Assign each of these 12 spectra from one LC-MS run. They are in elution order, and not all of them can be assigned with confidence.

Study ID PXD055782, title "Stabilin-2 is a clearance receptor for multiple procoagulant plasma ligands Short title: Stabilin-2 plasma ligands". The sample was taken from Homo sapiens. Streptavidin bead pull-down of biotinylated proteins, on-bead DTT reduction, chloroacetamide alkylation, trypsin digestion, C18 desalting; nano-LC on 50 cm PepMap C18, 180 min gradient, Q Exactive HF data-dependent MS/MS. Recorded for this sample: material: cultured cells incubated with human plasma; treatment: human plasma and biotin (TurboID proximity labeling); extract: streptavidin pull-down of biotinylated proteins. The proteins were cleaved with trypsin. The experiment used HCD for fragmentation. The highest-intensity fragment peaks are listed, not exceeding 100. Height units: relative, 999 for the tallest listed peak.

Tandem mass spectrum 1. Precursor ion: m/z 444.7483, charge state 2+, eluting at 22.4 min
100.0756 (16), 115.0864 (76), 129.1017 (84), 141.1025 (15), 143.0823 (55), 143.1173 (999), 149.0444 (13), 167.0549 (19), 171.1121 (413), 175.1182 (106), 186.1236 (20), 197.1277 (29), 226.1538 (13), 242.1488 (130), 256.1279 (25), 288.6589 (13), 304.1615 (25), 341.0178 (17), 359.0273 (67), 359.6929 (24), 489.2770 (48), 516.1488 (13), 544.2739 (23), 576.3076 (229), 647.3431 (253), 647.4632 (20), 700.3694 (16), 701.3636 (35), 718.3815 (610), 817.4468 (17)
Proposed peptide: AVAASK[+57.0215]ER (moderate, 75%)
Matched peaks:
115.0864,int. AA-CO
143.0823,int. AA
143.1173,a2
171.1121,b2
175.1182,y1
242.1488,b3
288.6589,y4^2
304.1615,y2
359.6929,y6^2
489.2770,y3
576.3076,y4
647.3431,y5
700.3694,y6-H2O
701.3636,y6-NH3
718.3815,y6
817.4468,y7

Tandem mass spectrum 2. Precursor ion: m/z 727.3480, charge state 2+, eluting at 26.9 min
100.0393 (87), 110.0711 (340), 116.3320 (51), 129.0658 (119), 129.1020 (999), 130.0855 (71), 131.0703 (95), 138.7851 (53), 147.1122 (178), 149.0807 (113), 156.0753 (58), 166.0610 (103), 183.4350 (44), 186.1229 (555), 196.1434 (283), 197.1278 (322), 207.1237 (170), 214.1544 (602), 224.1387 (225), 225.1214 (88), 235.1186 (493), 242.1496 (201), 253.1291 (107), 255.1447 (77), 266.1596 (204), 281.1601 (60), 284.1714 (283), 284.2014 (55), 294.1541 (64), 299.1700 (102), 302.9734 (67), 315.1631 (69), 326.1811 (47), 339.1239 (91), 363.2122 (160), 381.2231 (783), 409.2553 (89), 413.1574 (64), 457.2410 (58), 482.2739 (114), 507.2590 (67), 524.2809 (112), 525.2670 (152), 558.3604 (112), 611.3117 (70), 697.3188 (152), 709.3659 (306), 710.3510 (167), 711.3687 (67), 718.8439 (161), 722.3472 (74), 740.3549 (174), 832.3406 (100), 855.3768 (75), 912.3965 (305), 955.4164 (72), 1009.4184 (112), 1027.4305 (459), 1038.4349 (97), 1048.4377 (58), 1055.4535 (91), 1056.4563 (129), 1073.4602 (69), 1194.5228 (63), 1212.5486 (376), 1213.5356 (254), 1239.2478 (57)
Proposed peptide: QLGKN[+0.9840]GDEETPHK (very high, 99%)
Matched peaks:
110.0711,immonium H
129.1020,y1-H2O
130.0855,y1-NH3
147.1122,y1
186.1229,int. GK
207.1237,int. PH-CO
214.1544,a2
224.1387,b2-H2O
225.1214,b2-NH3
235.1186,int. PH
242.1496,b2
266.1596,y2-H2O
281.1601,b3-H2O
284.1714,y2
299.1700,b3
363.2122,y3-H2O
381.2231,y3
409.2553,b4-H2O
482.2739,y4
524.2809,b5-H2O
525.2670,b5-NH3
611.3117,y5
697.3188,b7-NH3
718.8439,precursor-NH3^2
722.3472,y6-H2O
740.3549,y6
855.3768,y7
912.3965,y8
1009.4184,y9-H2O
1027.4305,y9
1055.4535,b10-H2O
1056.4563,b10-NH3
1073.4602,b10
1194.5228,y11-H2O
1212.5486,y11

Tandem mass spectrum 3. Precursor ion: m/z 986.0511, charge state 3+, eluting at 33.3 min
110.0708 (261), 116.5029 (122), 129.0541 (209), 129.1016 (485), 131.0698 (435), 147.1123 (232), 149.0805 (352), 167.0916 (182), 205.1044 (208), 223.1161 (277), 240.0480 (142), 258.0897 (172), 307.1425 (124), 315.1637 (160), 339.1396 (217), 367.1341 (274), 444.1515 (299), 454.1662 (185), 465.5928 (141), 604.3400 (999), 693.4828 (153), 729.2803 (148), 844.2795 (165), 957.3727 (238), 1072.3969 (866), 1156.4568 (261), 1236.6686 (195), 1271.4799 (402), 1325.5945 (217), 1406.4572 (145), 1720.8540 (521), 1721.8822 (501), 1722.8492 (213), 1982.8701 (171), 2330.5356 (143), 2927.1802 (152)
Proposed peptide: GDGHSC[+57.0215]TEIDPC[+57.0215]ADGLN[+0.9840]GGC[+57.0215]HEHATC[+57.0215]K (high, 90%)
Matched peaks:
110.0708,immonium H
129.1016,y1-H2O
147.1123,y1
307.1425,y2
339.1396,a4
367.1341,b4
444.1515,int. DPC[+57.0215]A
454.1662,b5
844.2795,b8
957.3727,b9
1072.3969,b10
1156.4568,y10
1271.4799,y11

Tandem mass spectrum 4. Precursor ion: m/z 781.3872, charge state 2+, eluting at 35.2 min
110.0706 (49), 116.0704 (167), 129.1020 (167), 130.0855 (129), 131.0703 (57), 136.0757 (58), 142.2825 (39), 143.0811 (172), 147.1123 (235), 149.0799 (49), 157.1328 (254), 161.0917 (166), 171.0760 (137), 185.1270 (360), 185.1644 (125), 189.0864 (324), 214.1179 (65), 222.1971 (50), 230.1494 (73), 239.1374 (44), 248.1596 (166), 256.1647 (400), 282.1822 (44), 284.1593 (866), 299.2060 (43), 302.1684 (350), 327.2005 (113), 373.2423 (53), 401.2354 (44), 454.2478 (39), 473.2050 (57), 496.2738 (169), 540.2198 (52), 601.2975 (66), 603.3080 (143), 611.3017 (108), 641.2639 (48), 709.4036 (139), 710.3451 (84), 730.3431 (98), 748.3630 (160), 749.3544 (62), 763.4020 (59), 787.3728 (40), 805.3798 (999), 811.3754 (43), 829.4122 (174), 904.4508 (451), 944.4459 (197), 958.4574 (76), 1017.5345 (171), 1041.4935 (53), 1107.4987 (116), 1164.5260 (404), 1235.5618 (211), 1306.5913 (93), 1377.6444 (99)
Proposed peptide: ALAAAGYDVEKN[-17.0265]NSR (very low, 35%); alternatively ALAAAGYDVEKNN[-17.0265]SR (very low, 35%)
Matched peaks for the first candidate:
136.0757,immonium Y
157.1328,a2
185.1270,b2
214.1179,int. AAA
256.1647,b3
299.2060,a4
327.2005,b4
473.2050,y4
601.2975,y5
730.3431,y6
829.4122,y7
944.4459,y8
1107.4987,y9
1164.5260,y10
1235.5618,y11
1306.5913,y12
1377.6444,y13

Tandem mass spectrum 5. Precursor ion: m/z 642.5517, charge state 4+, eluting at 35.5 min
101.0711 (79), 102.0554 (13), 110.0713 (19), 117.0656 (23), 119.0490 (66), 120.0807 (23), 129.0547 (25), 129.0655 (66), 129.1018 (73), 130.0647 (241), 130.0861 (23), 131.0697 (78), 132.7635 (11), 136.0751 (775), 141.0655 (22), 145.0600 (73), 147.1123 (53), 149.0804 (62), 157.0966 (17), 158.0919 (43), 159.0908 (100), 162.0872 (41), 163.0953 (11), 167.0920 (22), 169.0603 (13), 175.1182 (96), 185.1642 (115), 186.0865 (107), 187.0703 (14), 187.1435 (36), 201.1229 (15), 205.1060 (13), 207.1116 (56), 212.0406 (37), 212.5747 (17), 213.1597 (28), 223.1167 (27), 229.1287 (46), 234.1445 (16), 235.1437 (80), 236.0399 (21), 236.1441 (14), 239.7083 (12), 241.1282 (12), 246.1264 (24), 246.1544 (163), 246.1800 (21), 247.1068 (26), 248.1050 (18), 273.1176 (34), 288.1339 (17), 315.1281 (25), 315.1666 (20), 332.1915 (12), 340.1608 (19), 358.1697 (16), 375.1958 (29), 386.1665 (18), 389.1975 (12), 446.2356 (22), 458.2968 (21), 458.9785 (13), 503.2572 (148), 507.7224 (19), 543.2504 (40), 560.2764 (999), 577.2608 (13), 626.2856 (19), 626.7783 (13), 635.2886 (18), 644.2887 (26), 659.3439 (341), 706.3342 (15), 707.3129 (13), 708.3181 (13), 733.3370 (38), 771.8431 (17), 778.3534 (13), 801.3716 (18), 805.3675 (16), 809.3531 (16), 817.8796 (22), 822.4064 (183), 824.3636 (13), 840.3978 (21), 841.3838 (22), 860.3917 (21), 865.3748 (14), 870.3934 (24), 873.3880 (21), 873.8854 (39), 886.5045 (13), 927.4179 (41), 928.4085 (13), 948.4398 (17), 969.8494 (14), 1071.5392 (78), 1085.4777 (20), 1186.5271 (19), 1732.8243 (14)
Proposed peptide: NNYRNAH[+57.0215]SATTWSGQYVGGAEAR (moderate, 70%)
Matched peaks:
101.0711,immonium Q
102.0554,immonium E
110.0713,immonium H
117.0656,int. SG-CO
129.0655,int. GA
129.1018,int. VG-CO
136.0751,immonium Y
145.0600,int. SG
157.0966,int. VG
158.0919,y1-NH3
159.0908,immonium W
175.1182,y1
186.0865,int. NA
229.1287,y2-NH3
246.1544,y2
273.1176,int. SGQ
288.1339,int. TW
315.1281,int. GGAE
358.1697,y3-NH3
375.1958,y3
446.2356,y4
503.2572,y5
507.7224,b8^2
543.2504,b9^2
560.2764,y6
635.2886,b11-H2O^2
644.2887,b11^2
659.3439,y7
733.3370,b6
771.8431,b13-H2O^2
809.3531,b14^2
822.4064,y8
873.3880,b15^2
873.8854,b15^2 isotope
927.4179,b7
1085.4777,b9
1186.5271,b10

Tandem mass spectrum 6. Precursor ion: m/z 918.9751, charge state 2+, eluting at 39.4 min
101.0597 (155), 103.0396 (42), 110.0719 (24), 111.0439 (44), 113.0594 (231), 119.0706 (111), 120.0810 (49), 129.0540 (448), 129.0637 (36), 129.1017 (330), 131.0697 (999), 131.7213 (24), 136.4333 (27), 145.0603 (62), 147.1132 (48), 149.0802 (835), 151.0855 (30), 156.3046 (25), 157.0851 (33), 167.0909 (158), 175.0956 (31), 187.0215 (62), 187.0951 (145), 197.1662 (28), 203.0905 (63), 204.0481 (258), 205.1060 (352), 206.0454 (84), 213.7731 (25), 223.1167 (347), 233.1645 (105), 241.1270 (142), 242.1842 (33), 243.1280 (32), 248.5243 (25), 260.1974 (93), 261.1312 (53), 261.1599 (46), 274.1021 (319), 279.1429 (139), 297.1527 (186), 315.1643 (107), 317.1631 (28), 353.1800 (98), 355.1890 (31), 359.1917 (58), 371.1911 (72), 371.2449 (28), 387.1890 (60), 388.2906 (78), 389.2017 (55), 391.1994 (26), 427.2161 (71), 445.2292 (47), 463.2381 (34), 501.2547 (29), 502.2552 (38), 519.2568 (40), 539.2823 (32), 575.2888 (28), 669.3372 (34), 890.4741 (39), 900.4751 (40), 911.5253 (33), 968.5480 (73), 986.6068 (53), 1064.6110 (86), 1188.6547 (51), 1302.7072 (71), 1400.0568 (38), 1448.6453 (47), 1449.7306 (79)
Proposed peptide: SGEIFNSDKDNQIKLK at M+1 (high, 90%)
Matched peaks:
120.0810,immonium F
129.1017,y1-H2O
145.0603,b2
147.1132,y1
242.1842,y2-H2O
260.1974,y2
274.1021,b3
359.1917,a4
387.1890,b4
388.2906,y3
986.6068,y8
1188.6547,y10
1302.7072,y11
1448.6453,b13

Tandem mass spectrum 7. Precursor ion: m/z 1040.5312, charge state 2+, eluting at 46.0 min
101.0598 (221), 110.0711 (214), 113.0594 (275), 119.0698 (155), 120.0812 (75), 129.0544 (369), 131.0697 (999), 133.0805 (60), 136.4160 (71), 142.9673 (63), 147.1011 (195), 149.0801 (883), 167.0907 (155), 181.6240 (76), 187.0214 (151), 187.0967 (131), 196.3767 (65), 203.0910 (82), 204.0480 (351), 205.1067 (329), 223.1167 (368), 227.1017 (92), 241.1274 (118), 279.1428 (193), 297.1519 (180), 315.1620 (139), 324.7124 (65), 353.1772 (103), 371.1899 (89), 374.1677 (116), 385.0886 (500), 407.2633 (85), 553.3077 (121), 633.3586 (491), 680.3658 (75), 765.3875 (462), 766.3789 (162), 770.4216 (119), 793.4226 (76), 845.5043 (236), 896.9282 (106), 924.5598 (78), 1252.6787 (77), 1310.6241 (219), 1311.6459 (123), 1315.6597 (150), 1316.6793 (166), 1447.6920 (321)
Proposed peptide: VPEARPN[+0.9840]SMVVEHPEFLK (moderate, 80%)
Matched peaks:
110.0711,immonium H
120.0812,immonium F
374.1677,int. PEF
407.2633,y3
553.3077,b5
633.3586,y5
765.3875,b7
770.4216,y6
1310.6241,b12
1315.6597,y11
1447.6920,b13

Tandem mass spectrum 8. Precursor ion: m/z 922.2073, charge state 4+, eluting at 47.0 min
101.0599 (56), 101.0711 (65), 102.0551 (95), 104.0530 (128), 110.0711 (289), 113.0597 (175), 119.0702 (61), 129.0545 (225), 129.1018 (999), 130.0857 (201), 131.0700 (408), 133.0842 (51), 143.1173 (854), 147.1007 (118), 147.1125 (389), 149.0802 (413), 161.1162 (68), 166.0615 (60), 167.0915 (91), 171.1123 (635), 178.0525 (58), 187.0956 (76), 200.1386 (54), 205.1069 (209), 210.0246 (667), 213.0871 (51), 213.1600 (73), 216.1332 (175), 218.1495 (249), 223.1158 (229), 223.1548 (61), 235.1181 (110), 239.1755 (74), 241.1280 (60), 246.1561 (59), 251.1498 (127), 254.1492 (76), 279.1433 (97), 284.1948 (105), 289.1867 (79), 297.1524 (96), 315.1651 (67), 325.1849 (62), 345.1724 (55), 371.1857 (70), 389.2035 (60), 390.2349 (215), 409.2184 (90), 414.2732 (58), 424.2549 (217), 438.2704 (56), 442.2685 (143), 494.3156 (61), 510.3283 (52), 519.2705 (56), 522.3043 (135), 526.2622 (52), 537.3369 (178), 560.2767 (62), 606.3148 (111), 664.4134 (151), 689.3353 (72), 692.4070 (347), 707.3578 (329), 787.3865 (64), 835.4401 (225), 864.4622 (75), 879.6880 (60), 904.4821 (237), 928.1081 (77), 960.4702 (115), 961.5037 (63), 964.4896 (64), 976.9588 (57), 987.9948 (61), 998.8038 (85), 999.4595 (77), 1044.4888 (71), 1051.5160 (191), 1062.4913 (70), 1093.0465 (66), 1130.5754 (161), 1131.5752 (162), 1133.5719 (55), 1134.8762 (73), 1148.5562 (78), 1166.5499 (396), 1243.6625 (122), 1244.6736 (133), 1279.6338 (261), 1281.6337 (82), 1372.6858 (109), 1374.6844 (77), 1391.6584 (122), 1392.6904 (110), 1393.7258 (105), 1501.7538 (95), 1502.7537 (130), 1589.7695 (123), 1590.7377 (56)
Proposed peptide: AVLGTIHPDPEIEESKQ[+0.9840]ETSMILDSEKTSETAAK (low, 60%); alternatively AVLGTIHPDPEIEESKQETSMILDSEKTSETAAK at M+1 (very low, 30%)
Matched peaks for the first candidate:
102.0551,immonium E
104.0530,immonium M
110.0711,immonium H
129.1018,y1-H2O
130.0857,y1-NH3
143.1173,a2
147.1125,y1
171.1123,b2
200.1386,y2-H2O
213.0871,int. PD
213.1600,int. VL
216.1332,int. SK
218.1495,y2
223.1548,int. IH-CO
235.1181,int. HP
251.1498,int. IH
284.1948,b3
289.1867,y3
345.1724,y7-H2O^2
390.2349,y4
409.2184,y8-H2O^2
414.2732,a5
424.2549,b5-H2O
442.2685,b5
519.2705,y5
526.2622,y10^2
537.3369,b6-H2O
606.3148,y6
664.4134,a7
689.3353,y7-H2O
692.4070,b7
707.3578,y7
835.4401,y8
904.4821,b9
928.1081,y25^3
964.4896,y9
976.9588,y18-NH3^2
987.9948,b18^2
998.8038,y27^3
1044.4888,y28^3
1051.5160,y10
1093.0465,y20^2
1130.5754,b11
1131.5752,b11 isotope
1134.8762,y31^3
1148.5562,y11-H2O
1166.5499,y11
1243.6625,b12
1244.6736,b12 isotope
1279.6338,y12
1372.6858,b13
1374.6844,y13-H2O
1391.6584,y25^2
1501.7538,b14
1502.7537,b14 isotope

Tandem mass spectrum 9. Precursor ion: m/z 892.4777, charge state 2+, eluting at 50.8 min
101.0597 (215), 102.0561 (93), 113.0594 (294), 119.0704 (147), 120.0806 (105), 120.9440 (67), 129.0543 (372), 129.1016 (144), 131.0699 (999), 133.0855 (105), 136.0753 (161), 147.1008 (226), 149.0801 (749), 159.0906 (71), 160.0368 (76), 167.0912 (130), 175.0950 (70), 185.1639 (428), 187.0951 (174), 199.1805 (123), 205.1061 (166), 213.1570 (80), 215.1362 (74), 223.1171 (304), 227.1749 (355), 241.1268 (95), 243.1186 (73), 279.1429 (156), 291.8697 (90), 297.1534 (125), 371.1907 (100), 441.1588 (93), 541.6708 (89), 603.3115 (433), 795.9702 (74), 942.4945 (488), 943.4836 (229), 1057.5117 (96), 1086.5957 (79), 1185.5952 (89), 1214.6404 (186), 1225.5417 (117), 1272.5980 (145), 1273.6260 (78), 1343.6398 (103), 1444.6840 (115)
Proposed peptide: LLITASQDPLQ[+0.9840]PTETR (high, 95%)
Matched peaks:
102.0561,immonium E
199.1805,a2
227.1749,b2
603.3115,y5
942.4945,y8
1057.5117,y9
1185.5952,y10
1272.5980,y11
1343.6398,y12
1444.6840,y13

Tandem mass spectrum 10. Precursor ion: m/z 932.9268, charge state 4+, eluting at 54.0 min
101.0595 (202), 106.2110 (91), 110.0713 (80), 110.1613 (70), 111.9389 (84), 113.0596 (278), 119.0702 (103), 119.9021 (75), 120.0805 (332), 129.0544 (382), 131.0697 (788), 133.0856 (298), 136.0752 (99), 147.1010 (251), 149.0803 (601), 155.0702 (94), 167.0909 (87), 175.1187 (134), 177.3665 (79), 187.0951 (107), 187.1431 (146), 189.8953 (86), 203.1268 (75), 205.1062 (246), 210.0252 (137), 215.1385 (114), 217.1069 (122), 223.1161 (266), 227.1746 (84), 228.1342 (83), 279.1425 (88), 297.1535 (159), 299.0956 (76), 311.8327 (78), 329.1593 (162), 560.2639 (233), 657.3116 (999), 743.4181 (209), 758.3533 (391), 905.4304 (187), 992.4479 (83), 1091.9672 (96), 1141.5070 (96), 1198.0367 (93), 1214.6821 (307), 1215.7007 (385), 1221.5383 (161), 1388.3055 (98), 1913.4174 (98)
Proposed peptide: MSFSSN[+0.9840]LNHYGM[+15.9949]THVASVSDVLLDNSFTPPC[+57.0215]QR (very low, 35%); alternatively M[+15.9949]SFSSNLN[+0.9840]HYGMTHVASVSDVLLDNSFTPPC[+57.0215]QR (very low, 20%); alternatively M[+15.9949]SFSSN[+0.9840]LNHYGMTHVASVSDVLLDNSFTPPC[+57.0215]QR (very low, 20%)
Matched peaks for the first candidate:
110.0713,immonium H
120.0805,immonium F
136.0752,immonium Y
175.1187,y1
329.1593,y5^2
560.2639,y4
657.3116,y5
758.3533,y6
905.4304,y7
992.4479,y8
1091.9672,b20^2
1141.5070,b21^2
1198.0367,b22^2
1221.5383,y10

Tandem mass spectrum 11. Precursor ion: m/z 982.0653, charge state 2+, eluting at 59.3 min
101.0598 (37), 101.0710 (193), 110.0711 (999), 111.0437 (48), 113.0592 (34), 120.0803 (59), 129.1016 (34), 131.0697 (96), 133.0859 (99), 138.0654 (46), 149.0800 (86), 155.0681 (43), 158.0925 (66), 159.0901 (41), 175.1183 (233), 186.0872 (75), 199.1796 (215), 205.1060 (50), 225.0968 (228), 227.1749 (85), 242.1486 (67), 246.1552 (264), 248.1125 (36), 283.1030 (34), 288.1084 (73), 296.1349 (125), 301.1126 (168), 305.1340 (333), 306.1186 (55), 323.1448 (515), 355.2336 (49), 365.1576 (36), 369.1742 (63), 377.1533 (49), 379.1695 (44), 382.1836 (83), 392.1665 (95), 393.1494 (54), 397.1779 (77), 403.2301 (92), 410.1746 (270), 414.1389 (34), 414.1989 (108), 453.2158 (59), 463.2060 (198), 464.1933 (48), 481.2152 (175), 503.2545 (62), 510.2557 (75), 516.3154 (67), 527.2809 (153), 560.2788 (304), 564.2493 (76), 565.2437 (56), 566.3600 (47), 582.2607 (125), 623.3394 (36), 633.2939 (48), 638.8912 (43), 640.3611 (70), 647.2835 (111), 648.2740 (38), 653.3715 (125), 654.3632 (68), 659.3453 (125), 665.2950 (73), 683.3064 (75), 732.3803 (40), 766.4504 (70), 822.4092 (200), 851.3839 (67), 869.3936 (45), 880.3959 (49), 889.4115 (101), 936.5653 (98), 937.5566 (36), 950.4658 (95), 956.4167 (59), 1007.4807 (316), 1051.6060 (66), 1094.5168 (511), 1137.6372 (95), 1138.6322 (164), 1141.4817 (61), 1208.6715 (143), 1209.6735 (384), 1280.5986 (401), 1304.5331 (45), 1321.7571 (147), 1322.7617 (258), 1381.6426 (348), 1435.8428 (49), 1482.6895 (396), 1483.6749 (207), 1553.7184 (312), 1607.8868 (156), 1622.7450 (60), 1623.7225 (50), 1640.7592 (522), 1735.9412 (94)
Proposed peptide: IIQGDIIASN[+0.9840]GLLHILDR at M+1 (low, 55%); alternatively IIQGDIIASNGLLHILDR at M+2 (very low, 35%)
Matched peaks for the first candidate:
101.0710,immonium Q
110.0711,immonium H
158.0925,y1-NH3
175.1183,y1
199.1796,a2
227.1749,b2
301.1126,int. QGD
355.2336,b3
403.2301,y3
414.1989,int. IQGD
510.2557,b5-NH3
516.3154,y4
527.2809,b5
623.3394,b6-NH3
640.3611,b6
653.3715,y5
766.4504,y6
936.5653,y8
1051.6060,y9
1138.6322,y10
1209.6735,y11
1322.7617,y12
1435.8428,y13
1607.8868,y15
1735.9412,y16

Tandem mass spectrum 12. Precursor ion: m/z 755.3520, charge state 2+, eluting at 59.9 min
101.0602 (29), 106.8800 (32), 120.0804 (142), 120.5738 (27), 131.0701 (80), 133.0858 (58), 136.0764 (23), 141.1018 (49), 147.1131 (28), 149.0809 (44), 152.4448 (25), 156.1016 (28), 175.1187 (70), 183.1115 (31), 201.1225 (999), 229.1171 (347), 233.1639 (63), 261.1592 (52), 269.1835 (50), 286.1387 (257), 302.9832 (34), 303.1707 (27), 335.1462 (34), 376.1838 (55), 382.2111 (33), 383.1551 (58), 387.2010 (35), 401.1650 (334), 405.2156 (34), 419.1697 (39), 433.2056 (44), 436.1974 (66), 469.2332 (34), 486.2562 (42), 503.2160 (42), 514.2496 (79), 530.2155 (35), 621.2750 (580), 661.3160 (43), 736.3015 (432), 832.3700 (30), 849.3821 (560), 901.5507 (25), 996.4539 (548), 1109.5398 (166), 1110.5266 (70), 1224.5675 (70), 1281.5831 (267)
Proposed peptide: DIGDLFLN[+0.9840]GQTC[+57.0215]R (very high, 99%)
Matched peaks:
120.0804,immonium F
175.1187,y1
201.1225,a2
229.1171,b2
233.1639,int. LF-CO
261.1592,int. LF
286.1387,b3
335.1462,y2
376.1838,int. DLF
383.1551,b4-H2O
401.1650,b4
419.1697,y3-NH3
433.2056,int. GDLF
436.1974,y3
486.2562,a5
514.2496,b5
621.2750,y5
661.3160,b6
736.3015,y6
849.3821,y7
996.4539,y8
1109.5398,y9
1224.5675,y10
1281.5831,y11